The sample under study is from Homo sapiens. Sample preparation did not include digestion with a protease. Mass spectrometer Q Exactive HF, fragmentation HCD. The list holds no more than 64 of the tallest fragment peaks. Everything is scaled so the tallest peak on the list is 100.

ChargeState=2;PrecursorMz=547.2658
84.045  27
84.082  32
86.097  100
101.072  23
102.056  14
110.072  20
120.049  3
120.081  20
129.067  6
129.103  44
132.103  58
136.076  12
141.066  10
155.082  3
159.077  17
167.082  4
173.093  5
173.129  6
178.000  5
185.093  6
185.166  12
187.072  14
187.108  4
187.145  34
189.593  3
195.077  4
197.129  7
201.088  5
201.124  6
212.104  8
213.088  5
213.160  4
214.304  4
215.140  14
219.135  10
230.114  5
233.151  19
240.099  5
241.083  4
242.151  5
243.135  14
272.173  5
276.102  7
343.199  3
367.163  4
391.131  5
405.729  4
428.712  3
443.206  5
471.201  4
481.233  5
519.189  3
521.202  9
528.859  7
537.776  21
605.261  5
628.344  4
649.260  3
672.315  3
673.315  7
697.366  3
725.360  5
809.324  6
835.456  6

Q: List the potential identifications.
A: TLM[+15.9949]QDQQTL, 99%

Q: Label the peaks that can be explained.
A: imm(L/I) at 86.097 | y1+ at 132.103 | a2+ at 187.145 | imm(Q-NH3) at 84.045 | imm(Q) at 101.072 | y2+ at 233.151 | b2+ at 215.140 | b2-H2O+ at 197.129 | int(M[+15.9949]QD) at 391.131 | b5+ at 605.261 | int(M[+15.9949]QDQ) at 519.189 | y3-H2O+ at 343.199

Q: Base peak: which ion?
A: The ion imm(L/I) accounts for m/z 86.097: the immonium ion of leucine or isoleucine.

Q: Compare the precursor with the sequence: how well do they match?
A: theoretical_mz=547.2633; error=+4.5 ppm.

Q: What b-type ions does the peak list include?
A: b2 and b5.

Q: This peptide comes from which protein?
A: Pericentriolar material 1 protein (PCM1, Q15154), residues 1019 to 1027.